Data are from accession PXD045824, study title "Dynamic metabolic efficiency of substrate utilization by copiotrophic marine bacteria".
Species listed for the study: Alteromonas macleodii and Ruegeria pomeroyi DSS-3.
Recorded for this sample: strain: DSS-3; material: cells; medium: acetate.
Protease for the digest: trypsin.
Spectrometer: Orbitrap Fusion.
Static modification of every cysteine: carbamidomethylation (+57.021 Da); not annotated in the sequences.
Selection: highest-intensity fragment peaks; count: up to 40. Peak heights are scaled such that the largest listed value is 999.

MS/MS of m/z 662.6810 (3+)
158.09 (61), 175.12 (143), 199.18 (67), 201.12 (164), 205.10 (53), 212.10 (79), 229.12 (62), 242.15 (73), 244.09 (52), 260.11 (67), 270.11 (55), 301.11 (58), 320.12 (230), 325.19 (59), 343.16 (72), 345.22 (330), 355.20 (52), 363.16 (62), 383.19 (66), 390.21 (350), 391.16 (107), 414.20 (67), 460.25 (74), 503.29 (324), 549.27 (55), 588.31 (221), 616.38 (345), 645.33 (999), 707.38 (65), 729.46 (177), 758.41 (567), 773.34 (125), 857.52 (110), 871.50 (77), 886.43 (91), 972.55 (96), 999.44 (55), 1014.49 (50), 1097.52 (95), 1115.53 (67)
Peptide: FGDAPDGLLQTLIGGADLGR
Confidence in the match: 99%
Calculated mass: 1985.0218 Da; Mass error: -0.3 ppm; Matched intensity: 67%; Backbone bonds with an ion: 13 of 19; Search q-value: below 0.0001; Source protein: aldehyde dehydrogenase (NAD(+)) (aasadh, Q5LX23); Protein's organism: Ruegeria pomeroyi
Labelled peaks:
158.09	y1-17
175.12	y1
201.12	int DL-28
205.10	b2
229.12	int DL
242.15	int LQ
244.09	int GDA
270.11	int PDG
301.11	int GGAD
320.12	b3
345.22	y3
363.16	a4
383.19	int PDGL
391.16	b4
460.25	y4
588.31	y6
645.33	y7
758.41	y8
773.34	b8
871.50	y9
886.43	b9
972.55	y10
1014.49	b10
1097.52	b11-18
1115.53	b11